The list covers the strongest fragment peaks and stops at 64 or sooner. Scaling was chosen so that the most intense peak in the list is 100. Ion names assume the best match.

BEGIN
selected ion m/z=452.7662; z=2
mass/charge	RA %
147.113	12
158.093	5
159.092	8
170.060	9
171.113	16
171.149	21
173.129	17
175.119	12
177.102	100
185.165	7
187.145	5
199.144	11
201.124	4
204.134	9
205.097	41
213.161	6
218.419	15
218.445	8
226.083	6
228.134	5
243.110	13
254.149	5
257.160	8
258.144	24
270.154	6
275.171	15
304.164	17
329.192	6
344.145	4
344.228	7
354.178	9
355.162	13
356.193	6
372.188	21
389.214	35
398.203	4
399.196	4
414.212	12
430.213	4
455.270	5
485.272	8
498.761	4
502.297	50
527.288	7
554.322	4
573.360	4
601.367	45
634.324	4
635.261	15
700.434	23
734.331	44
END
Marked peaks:
ion	m/z
a2	177.102
y4	502.297
y5	601.367
b2	205.097
y3	389.214
y2-NH3	258.144
y6	700.434
y3-NH3	372.188
internal-VV-CO	171.149
b3	304.164
y2	275.171
internal-NQ	243.110
y1	147.113
internal-VV	199.144
y2-H2O	257.160
y4-NH3	485.272
internal-VI-CO	185.165
internal-VI	213.161
internal-INQ	356.193
internal-IN	228.134
Peptide: GFVVINQK
Match confidence: 99%
Modifications: none
Elemental formula: C42H69N11O11
Monoisotopic mass: 903.5178 Da
Matched intensity: 63%
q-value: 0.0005
Measured neutral mass: 903.518 Da

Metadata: The specimen is from Homo sapiens. Experimental condition: material: cells; extract: streptavidin pull-down of biotinylated proteins. Enzymatic digestion was performed using trypsin. Data acquired on Q Exactive HF. Note that fragments of known charge are reported as if singly charged.